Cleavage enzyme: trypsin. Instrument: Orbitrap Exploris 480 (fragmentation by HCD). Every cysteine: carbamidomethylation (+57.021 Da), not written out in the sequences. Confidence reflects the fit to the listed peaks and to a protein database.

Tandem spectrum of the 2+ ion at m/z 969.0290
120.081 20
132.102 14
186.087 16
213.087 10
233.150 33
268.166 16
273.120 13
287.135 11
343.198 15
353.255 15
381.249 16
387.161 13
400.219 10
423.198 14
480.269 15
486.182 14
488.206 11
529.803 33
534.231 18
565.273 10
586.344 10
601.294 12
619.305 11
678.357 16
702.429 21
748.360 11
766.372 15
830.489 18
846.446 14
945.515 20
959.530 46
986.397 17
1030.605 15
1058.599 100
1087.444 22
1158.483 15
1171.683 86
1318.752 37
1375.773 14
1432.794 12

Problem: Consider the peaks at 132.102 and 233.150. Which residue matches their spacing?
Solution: Between the peaks lies a gap of 101.048, matching threonine (T), for which the residue mass is 101.048.

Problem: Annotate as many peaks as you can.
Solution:
y1 132.10
y2 233.15
y7 619.31
y8 766.37
b3 268.17
b4 381.25
b7 702.43
b8 830.49
b9 959.53
b9++ 480.27
b10 1058.60
b10++ 529.80
b11 1171.68
b11++ 586.34
b12 1318.75
b13 1375.77
b14 1432.79
y3-H2O 343.20
y4-H2O 400.22
y7-H2O 601.29
y8-H2O 748.36
a4 353.26
a10 1030.61
int. GQ 186.09
int. SGQ 273.12
int. GQT 287.14
immonium F 120.08

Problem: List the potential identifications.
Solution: LPGLIAHQEVIFGGSGQTL
Match probability: 0.99
Close rivals: -

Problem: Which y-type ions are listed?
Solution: y1, y2, y7 and y8.